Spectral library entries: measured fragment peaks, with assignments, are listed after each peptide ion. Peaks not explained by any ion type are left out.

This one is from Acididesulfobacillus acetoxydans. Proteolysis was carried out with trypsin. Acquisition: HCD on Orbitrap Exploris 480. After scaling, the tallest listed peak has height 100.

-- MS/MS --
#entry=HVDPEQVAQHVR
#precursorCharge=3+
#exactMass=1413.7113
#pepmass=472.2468
101.071 / 30 (Imm-Q)
102.056 / 21 (Imm-E)
110.072 / 41 (Imm-H)
175.120 / 26 (y1)
209.141 / 22 (a2)
237.135 / 15 (b2)
289.634 / 19 (b5 2+)
352.163 / 41 (b3)
411.248 / 30 (y3)
449.215 / 26 (b4)
532.288 / 22 (y9 2+)
539.306 / 51 (y4)
578.256 / 44 (b5)
589.797 / 16 (y10 2+)
610.345 / 100 (y5)
706.320 / 54 (b6)
709.415 / 35 (y6)
837.475 / 21 (y7)
Posterior probability: 0.99

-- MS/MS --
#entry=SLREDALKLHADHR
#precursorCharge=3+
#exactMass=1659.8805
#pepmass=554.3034
110.072 / 14 (Imm-H)
173.130 / 7 (a2)
175.120 / 30 (y1)
312.180 / 100 (y2)
318.155 / 27 (y5 2+)
324.131 / 9 (internal HAD)
374.698 / 9 (y6 2+)
498.243 / 26 (y4)
513.802 / 11 (b9 2+)
548.302 / 13 (precursor-H2O 3+)
548.629 / 12 (precursor-NH3 3+)
582.332 / 30 (b10 2+)
601.297 / 16 (b5)
635.304 / 39 (y5)
672.335 / 18 (b6)
675.365 / 66 (b12 2+)
748.389 / 21 (y6)
757.422 / 9 (a7)
785.417 / 39 (b7)
913.515 / 28 (b8)
1026.603 / 10 (b9)
Posterior probability: 0.99

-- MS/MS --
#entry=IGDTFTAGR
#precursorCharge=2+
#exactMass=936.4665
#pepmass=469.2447
120.081 / 59 (Imm-F)
171.114 / 13 (b2)
175.120 / 16 (y1)
249.125 / 8 (internal TF)
286.143 / 9 (b3)
303.180 / 8 (y3)
404.227 / 23 (y4)
551.297 / 31 (y5)
652.343 / 31 (y6)
767.370 / 34 (y7)
806.377 / 15 (y8-H2O)
824.395 / 100 (y8)
Posterior probability: 0.99